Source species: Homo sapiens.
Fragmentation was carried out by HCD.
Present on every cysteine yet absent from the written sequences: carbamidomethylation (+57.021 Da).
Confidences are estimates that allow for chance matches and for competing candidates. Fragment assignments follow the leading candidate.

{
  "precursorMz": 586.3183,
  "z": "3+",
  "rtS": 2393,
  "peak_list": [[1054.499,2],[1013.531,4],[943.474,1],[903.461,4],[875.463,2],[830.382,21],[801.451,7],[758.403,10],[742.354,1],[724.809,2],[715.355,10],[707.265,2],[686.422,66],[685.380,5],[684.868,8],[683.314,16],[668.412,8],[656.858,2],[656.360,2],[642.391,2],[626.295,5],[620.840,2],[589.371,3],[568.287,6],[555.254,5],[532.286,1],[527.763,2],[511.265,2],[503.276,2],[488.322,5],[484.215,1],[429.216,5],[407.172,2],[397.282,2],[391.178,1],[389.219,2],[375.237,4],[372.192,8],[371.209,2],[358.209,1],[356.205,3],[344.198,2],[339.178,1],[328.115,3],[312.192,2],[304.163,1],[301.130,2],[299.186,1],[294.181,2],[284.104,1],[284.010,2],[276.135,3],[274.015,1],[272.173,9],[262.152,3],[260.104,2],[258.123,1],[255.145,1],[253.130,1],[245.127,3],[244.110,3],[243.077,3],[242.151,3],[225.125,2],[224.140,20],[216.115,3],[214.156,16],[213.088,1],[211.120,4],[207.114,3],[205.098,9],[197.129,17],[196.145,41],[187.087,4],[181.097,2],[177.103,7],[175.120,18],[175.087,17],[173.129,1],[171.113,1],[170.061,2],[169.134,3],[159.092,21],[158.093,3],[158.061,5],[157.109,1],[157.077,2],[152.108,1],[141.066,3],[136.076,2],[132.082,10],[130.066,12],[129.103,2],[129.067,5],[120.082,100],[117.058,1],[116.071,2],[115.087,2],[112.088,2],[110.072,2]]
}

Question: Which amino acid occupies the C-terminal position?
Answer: Arginine, R.

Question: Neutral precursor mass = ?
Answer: The calculation (m/z − 1.00728) × 3 returns 1755.933 Da.

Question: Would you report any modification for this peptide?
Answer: No modifications to list.

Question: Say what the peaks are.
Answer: 175.12 = y1, 262.15 = y2, 375.24 = y3, 488.32 = y4, 589.37 = y5, 686.42 = y6, 801.45 = y7, 1013.53 = y9, 620.84 = y11++, 656.36 = y12++, 684.87 = y13++, 758.40 = y14++, 242.15 = b2, 389.22 = b3, 157.11 = y1-H2O, 158.09 = y1-NH3, 245.13 = y2-NH3, 358.21 = y3-NH3, 668.41 = y6-H2O, 224.14 = b2-H2O, 225.13 = b2-NH3, 371.21 = b3-H2O, 372.19 = b3-NH3, 429.22 = b4-NH3, 1054.50 = b10-NH3, 214.16 = a2, 129.07 = int(GA), 177.10 = int(FG-CO), 205.10 = int(FG), 213.09 = int(PD), 276.14 = int(FGA), 294.18 = int(PTL-H2O), 299.19 = int(AAR), 312.19 = int(PTL), 328.12 = int(PDD), 356.21 = int(GAAR), 484.22 = int(RPDD), 112.09 = Imm-R-NH3, 120.08 = Imm-F, 656.86 = y12++ M+1

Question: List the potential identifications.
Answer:
1) QLFGAARPDDPTLISR - 0.99

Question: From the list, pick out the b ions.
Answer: b2 and b3.